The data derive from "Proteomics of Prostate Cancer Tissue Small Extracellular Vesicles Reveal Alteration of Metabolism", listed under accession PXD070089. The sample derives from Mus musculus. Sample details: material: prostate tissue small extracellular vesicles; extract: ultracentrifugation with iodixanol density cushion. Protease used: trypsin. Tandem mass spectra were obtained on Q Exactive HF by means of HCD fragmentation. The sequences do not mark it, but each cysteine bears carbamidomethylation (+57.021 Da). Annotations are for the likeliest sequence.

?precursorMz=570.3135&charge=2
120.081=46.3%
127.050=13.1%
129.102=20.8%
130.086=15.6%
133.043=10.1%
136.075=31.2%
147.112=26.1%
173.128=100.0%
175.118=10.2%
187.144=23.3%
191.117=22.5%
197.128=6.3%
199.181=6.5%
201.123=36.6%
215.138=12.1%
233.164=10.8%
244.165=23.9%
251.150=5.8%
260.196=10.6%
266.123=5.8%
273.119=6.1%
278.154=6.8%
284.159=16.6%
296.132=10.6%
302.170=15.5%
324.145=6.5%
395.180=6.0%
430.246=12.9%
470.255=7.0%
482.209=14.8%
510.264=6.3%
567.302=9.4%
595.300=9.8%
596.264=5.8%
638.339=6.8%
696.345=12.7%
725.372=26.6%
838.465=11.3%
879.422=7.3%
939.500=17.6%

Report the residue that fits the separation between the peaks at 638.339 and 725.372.
A difference of 87.033 is observed; it matches serine (S), residue mass 87.032.

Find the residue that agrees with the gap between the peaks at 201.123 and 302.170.
The spacing of 101.047 matches threonine (T), whose residue mass is 101.048.

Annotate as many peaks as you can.
y1-H2O at 129.102, y1-NH3 at 130.086, y1 at 147.112, a2 at 173.128, internal-LT-CO at 187.144, internal-LT-H2O at 197.128, b2 at 201.123, internal-LT at 215.138, y2 at 244.165, b3-H2O at 284.159, internal-SAH at 296.132, b3 at 302.170, internal-HW at 324.145, internal-AHW at 395.180, y3 at 430.246, y8++ at 470.255, y4 at 567.302, y5 at 638.339, y6 at 725.372, y8 at 939.500

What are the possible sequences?
- SLTLSAHWPK - confident

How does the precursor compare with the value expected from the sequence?
From the calculated m/z, 570.3140, an error of -0.9 ppm follows.

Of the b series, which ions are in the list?
b2 and b3.

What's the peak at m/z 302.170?
m/z 302.170 is due to b3, that is, the first 3 residues (SLT), charge 1+.